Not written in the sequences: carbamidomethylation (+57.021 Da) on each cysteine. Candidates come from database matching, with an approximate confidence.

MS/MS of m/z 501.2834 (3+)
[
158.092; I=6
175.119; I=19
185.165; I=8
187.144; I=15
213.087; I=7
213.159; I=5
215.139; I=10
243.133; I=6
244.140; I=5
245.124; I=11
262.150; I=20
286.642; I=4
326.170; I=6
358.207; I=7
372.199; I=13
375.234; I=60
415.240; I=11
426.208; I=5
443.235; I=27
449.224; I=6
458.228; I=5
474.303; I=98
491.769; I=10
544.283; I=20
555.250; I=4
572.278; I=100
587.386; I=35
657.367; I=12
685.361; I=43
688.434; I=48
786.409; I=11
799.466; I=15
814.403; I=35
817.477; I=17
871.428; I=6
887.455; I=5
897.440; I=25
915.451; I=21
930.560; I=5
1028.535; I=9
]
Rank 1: RSQAELETLVLSR (confident)
Mods: none
Elemental formula: C63H112N20O22
Mass error: +1.6 ppm
Protein's organism: Homo sapiens
Observed mass: 1500.828 Da
Order taken from the database: R1-S2
Fragment ions: 158.092 = y1-NH3+ | 175.119 = y1+ | 185.165 = int LV-CO | 187.144 = int TL-CO | 213.159 = int LV | 215.139 = int TL | 243.133 = int EL | 244.140 = b2+ | 245.124 = y2-NH3+ | 262.150 = y2+ | 286.642 = b5++ | 358.207 = y3-NH3+ | 372.199 = b3+ | 375.234 = y3+ | 415.240 = a4+ | 426.208 = b4-NH3+ | 443.235 = b4+ | 449.224 = b8-H2O++ | 458.228 = b8++ | 474.303 = y4+ | 544.283 = a5+ | 555.250 = b5-NH3+ | 572.278 = b5+ | 587.386 = y5+ | 657.367 = a6+ | 685.361 = b6+ | 688.434 = y6+ | 786.409 = a7+ | 799.466 = y7-H2O+ | 814.403 = b7+ | 817.477 = y7+ | 887.455 = a8+ | 897.440 = b8-H2O+ | 915.451 = b8+ | 930.560 = y8+ | 1028.535 = b9+

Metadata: The analysed material came from Homo sapiens. Protein digestion was performed with trypsin. Peptide fragmentation: HCD.